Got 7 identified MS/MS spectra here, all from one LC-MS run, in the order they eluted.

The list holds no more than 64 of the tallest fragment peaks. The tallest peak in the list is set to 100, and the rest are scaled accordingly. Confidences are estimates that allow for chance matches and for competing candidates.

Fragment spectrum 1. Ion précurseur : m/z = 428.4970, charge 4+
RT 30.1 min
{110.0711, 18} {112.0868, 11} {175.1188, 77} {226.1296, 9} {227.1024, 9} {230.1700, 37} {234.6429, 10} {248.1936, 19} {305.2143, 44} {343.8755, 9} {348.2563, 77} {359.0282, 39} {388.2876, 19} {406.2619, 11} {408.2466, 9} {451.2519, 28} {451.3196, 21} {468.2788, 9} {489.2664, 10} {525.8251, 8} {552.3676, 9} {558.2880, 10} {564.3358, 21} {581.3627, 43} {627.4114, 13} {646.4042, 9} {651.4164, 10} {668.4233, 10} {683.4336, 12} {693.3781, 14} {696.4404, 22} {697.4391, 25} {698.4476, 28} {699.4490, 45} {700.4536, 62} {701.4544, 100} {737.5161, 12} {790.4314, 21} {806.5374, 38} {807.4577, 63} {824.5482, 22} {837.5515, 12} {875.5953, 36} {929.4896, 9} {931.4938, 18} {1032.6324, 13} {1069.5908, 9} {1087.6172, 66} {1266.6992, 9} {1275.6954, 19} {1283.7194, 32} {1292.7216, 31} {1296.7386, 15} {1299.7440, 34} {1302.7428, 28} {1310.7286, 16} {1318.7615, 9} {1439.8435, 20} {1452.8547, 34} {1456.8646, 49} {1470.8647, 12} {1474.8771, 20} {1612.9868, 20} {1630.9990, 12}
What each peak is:
175.1188 y1 +R
468.2788 y3 +HR
234.6429 y3(2+)
581.3627 y4 +I
807.4577 y6 +PE
737.5161 b1 +[TMTpro]-K[TMTpro]
451.2519 y3-17
226.1296 y3-17(2+)
564.3358 y4-17
693.3781 y5-17
790.4314 y6-17
806.5374 b2-98
1032.6324 b4-98
110.0711 imm H
112.0868 imm R-17
305.2143 whole tag
ID: [TMTpro]-K[TMTpro]S[Phospho]PEIHRR (secure, 99%)
Calculated mass: 1709.9587 Da; Explained intensity: 27%; Cleavages seen: 5 of 7; Order taken from the database: P3-E4, H6-R7

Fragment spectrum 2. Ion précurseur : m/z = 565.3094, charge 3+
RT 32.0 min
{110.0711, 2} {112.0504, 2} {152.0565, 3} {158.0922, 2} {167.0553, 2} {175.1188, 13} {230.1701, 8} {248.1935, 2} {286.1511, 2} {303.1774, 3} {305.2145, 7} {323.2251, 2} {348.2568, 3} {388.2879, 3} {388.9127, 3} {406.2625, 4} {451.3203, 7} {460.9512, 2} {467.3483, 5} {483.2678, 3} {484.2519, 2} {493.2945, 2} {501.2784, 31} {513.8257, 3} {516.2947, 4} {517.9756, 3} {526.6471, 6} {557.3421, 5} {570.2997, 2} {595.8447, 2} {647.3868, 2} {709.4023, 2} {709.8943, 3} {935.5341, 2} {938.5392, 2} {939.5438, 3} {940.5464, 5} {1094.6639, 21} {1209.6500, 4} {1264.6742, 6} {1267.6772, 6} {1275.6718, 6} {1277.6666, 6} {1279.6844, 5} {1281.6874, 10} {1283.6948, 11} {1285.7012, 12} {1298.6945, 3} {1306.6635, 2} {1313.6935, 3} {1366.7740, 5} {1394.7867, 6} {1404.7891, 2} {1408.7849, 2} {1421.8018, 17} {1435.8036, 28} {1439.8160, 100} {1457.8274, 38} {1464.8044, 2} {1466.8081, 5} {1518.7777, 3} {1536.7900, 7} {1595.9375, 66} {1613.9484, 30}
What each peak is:
175.1188 y1 +R
303.1774 y2 +Q
501.2784 y4 +PT
406.2625 b1 +[TMTpro]-T
493.2945 b2 +S
513.8257 b4(2+) +TK[TMTpro]
158.0922 y1-17
286.1511 y2-17
483.2678 y4-18
484.2519 y4-17
570.2997 y5-98
595.8447 y8-98(2+)
647.3868 b7-98(2+)
305.2145 whole tag
ID: [TMTpro]-TSTK[TMTpro]S[Phospho]PTQR (secure, 98%)
Calculated mass: 1692.9057 Da; Explained intensity: 14%; Cleavages seen: 6 of 8; Order taken from the database: T3-K4, P6-T7

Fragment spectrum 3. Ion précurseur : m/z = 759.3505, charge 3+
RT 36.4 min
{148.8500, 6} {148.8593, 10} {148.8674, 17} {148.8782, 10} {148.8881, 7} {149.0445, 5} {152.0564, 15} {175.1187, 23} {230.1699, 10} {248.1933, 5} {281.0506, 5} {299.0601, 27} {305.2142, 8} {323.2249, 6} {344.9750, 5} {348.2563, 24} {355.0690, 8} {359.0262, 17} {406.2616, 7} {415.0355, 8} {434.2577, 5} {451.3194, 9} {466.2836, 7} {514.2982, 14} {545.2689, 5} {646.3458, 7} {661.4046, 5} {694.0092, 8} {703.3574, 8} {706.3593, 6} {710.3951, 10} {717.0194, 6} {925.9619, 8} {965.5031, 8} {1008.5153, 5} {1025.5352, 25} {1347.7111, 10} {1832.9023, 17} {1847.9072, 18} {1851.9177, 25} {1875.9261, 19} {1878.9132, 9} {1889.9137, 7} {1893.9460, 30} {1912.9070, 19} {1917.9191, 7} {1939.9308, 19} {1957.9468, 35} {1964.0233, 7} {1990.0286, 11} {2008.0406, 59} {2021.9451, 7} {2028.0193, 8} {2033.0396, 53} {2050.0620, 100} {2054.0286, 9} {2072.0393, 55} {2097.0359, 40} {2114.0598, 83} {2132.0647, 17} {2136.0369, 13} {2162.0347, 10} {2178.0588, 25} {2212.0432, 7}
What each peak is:
175.1187 y1 +R
514.2982 y4 +PLE
1025.5352 y8
434.2577 b1 +[TMTpro]-E
1008.5153 y8-17
706.3593 y11-98(2+)
703.3574 b4-64
406.2616 a1
305.2142 whole tag
ID: [TMTpro]-EM[Oxidation]ADRM[Oxidation]T[Phospho]PEREPLER (probable, 90%)
Calculated mass: 2275.0299 Da; Explained intensity: 9%; Cleavages seen: 4 of 14; Order taken from the database: M2-T7, P8-E11, P12-E14

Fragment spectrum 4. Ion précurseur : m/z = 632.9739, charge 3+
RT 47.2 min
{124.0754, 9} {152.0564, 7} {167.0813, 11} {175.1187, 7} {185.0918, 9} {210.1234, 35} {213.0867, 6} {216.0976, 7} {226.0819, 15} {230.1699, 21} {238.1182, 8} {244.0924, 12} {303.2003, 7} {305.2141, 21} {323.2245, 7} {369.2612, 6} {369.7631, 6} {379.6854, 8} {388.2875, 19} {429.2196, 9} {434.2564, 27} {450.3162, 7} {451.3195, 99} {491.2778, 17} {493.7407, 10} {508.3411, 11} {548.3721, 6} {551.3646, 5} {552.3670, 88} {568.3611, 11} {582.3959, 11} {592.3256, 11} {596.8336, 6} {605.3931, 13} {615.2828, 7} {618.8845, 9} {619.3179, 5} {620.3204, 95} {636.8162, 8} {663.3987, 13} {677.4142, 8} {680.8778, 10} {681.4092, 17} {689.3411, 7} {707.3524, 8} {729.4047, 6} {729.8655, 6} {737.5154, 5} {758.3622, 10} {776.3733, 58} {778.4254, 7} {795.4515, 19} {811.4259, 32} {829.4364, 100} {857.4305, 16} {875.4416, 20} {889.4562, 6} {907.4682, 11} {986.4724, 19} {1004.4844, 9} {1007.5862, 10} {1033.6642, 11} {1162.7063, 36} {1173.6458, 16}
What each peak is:
451.3195 y1 +K[TMTpro]
552.3670 y2 +T
681.4092 y3 +E
795.4515 y4 +N
434.2564 b1 +[TMTpro]-E
491.2778 b2 +G
620.3204 b3 +E
707.3524 b4 +S
663.3987 y3-18
778.4254 y4-17
907.4682 y5-17
689.3411 b4-18
776.3733 b5-98
875.4416 b6-98
1004.4844 b7-98
592.3256 a3
216.0976 int(EN-28)
226.0819 int(EN-18)
244.0924 int(EN)
305.2141 whole tag
ID: [TMTpro]-EGESS[Phospho]VENETK[TMTpro] (probable, 95%) or [TMTpro]-EGES[Phospho]SVENETK[TMTpro] (outside chance, 5%)
The peaks do not settle the modification site.
Calculated mass: 1895.9011 Da; Explained intensity: 49%; Cleavages seen: 8 of 10; Order taken from the database: S5-E7

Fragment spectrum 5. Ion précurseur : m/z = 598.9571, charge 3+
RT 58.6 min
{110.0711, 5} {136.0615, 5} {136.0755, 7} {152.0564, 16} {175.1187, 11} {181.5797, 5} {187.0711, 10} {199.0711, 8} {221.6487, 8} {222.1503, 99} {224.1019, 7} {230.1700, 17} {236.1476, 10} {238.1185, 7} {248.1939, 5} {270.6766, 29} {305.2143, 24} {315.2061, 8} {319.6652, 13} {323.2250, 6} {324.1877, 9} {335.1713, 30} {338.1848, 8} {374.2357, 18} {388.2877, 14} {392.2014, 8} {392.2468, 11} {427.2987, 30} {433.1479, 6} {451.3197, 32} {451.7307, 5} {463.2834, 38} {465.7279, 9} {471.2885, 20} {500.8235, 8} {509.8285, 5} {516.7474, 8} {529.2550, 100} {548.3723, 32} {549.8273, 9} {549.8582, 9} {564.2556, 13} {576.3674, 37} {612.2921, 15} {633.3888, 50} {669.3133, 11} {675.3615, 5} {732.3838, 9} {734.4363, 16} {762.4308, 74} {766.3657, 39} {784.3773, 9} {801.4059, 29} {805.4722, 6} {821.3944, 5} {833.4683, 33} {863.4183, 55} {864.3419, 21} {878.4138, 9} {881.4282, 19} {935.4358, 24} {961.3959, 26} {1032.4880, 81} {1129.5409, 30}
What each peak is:
175.1187 y1 +R
564.2556 y5
821.3944 y8 +GSL
878.4138 y9 +G
935.4358 y10 +G
1032.4880 y11 +P
516.7474 y11(2+)
1129.5409 y12 +P
471.2885 b2-98
305.2143 whole tag
ID: [TMTpro]-S[Phospho]PPPPGGGSLGMNSR (secure, 98%)
Calculated mass: 1793.8456 Da; Explained intensity: 17%; Cleavages seen: 7 of 14; Order taken from the database: S1-P3, G8-L10, G11-S14
Probable co-eluting peptide: [TMTpro]-SALGEAPPGT[Phospho]PPC[Carbamidomethyl]R, charge 3, m/z 598.62; its peaks: b2 463.2834, y4 529.2550, b3 576.3674, b4 633.3888, b5 762.4308, b6 833.4683, y7 864.3419, y8 961.3959

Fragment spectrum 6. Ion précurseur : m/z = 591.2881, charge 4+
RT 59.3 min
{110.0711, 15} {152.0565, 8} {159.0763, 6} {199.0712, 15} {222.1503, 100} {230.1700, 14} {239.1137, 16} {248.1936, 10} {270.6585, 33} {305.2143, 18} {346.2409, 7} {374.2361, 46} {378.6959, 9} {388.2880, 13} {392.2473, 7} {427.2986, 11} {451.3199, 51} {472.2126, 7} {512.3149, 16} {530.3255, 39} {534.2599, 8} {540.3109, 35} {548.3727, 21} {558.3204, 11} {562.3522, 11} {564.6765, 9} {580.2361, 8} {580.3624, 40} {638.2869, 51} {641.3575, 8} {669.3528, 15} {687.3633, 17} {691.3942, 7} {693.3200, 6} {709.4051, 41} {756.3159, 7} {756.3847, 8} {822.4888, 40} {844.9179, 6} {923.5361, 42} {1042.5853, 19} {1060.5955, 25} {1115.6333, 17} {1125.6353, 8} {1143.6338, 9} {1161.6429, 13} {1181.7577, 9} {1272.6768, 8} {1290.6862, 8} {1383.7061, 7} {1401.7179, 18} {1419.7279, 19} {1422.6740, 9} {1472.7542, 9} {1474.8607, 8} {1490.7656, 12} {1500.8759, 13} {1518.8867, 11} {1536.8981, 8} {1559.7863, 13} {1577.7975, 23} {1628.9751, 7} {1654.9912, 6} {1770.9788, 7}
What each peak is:
451.3199 y1 +K[TMTpro]
580.3624 y2 +E
709.4051 y3 +E
822.4888 y4 +L
923.5361 y5 +T
1060.5955 y6 +H
1161.6429 y7 +T
1290.6862 y8 +E
1419.7279 y9 +E
1490.7656 y10 +A
1577.7975 y11 +S
472.2126 b1 +[TMTpro]-S[Phospho]
562.3522 y2-18
691.3942 y3-18
1042.5853 y6-18
1143.6338 y7-18
1272.6768 y8-18
1401.7179 y9-18
1472.7542 y10-18
1559.7863 y11-18
844.9179 y12-18(2+)
558.3204 b3-98
638.2869 b3-18
687.3633 b4-98
159.0763 int(SA)
239.1137 int(TH)
110.0711 imm H
305.2143 whole tag
ID: [TMTpro]-S[Phospho]PSESAEETHTLEEK[TMTpro] (probable, 95%)
Calculated mass: 2361.1234 Da; Explained intensity: 50%; Cleavages seen: 12 of 14; Order taken from the database: P2-E4

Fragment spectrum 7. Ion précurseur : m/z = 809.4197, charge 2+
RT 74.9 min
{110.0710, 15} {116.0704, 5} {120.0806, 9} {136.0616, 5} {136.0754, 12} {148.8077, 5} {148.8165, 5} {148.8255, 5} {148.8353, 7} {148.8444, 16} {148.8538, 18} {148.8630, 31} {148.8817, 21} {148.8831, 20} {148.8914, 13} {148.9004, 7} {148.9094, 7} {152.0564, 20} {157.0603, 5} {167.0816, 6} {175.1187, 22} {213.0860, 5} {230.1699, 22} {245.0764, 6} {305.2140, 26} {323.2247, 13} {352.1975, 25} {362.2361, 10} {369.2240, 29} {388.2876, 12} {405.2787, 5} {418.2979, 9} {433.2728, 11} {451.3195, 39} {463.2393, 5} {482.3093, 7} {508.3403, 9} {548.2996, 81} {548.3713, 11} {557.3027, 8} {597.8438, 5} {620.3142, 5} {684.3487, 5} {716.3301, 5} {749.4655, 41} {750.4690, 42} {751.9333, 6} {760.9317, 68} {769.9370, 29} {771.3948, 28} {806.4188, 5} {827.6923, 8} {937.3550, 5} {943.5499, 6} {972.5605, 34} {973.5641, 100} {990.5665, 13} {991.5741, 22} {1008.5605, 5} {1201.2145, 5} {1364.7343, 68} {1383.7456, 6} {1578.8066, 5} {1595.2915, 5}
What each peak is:
175.1187 y1 +R
369.2240 y3 +PP
482.3093 y4 +L
749.4655 y7 +PGL
362.2361 b1 +[TMTpro]-G
433.2728 b2 +A
548.2996 b3 +D
352.1975 y3-17
972.5605 y10-98
771.3948 b6-98
405.2787 a2
305.2140 whole tag
ID: [TMTpro]-GADPGS[Phospho]PGLLPPR (secure, 99%)
Calculated mass: 1616.8248 Da; Explained intensity: 29%; Cleavages seen: 7 of 12; Order taken from the database: P4-S6, P7-L9

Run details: Taxon: Mus musculus. The study asks whether the phosphatases Phlpp1 and Phlpp2 regulate endochondral ossification and how their loss changes chondrocyte signaling. Chondrocytes from wild type, Phlpp1-/-, Phlpp2-/- and Phlpp1/2 double knockout mice were profiled by TMTpro-multiplexed total and phospho-proteomics, alongside transcriptomics. Sample conditions: material: chondrocytes; extract: phosphopeptide enriched (Fe-NTA); fraction: 03. The sample was digested using trypsin. Acquired on Orbitrap Fusion Lumos.